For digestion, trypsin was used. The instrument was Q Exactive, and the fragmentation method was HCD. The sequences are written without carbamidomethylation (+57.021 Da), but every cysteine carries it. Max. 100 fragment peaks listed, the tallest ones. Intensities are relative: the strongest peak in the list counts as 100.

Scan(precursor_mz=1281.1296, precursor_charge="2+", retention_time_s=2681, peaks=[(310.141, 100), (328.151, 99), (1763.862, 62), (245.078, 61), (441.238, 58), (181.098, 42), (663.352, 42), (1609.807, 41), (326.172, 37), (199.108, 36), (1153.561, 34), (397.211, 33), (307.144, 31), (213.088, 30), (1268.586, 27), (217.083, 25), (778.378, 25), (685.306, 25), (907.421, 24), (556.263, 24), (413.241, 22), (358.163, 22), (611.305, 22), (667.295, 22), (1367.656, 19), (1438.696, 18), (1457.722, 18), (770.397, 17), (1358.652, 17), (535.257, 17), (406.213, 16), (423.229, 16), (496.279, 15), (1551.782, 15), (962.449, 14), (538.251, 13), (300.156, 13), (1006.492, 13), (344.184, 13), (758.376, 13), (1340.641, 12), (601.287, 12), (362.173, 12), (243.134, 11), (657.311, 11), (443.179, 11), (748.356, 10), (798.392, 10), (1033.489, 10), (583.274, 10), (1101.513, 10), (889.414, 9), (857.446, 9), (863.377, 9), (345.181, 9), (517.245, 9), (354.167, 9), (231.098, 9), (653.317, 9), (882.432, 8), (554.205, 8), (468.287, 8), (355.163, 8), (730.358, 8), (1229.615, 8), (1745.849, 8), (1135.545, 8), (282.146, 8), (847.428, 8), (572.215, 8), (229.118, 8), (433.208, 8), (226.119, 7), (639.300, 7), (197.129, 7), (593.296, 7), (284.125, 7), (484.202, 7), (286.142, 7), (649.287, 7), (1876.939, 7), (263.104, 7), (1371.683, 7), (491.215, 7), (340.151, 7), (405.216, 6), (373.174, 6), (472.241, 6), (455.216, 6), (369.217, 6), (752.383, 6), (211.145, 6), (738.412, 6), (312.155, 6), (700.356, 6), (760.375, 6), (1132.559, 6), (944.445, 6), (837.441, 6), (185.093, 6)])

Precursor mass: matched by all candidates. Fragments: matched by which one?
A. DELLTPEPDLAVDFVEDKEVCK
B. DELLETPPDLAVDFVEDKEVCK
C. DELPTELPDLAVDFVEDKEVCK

(C)
How many b and y ions match? 17 for A, 17 for B and 21 for C.

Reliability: high, 99%
Identified fragments: internal-PTE-H2O 310.141, internal-PTE 328.151, y15 1763.862, b2 245.078, internal-ELPT 441.238, y5 663.352, internal-LPD 326.172, y9 1153.561, internal-PDLA 397.211, y2 307.144, y10 1268.586, a2 217.083, y6 778.378, b6 685.306, y7 907.421, b5 556.263, b3 358.163, internal-PDLAVD 611.305, b6-H2O 667.295, y11 1367.656, y12 1438.696, a7 770.397, y4 535.257, y3 406.213, internal-PDLAV 496.279, y13 1551.782, b5-H2O 538.251, internal-DLA 300.156, y8 1006.492, internal-TEL 344.184, internal-VDF 362.173, a6 657.311, b7 798.392, y7-H2O 889.414, y4-H2O 517.245, internal-PTELPD 653.317, y15(2+) 882.432, internal-EDK-H2O 355.163, y15-H2O 1745.849, y9-H2O 1135.545, internal-AVDF 433.208, internal-AVD 286.142, y16 1876.939, internal-DFVE 491.215, b3-H2O 340.151, internal-EDK 373.174, internal-VEDK 472.241, b4 455.216, y6-H2O 760.375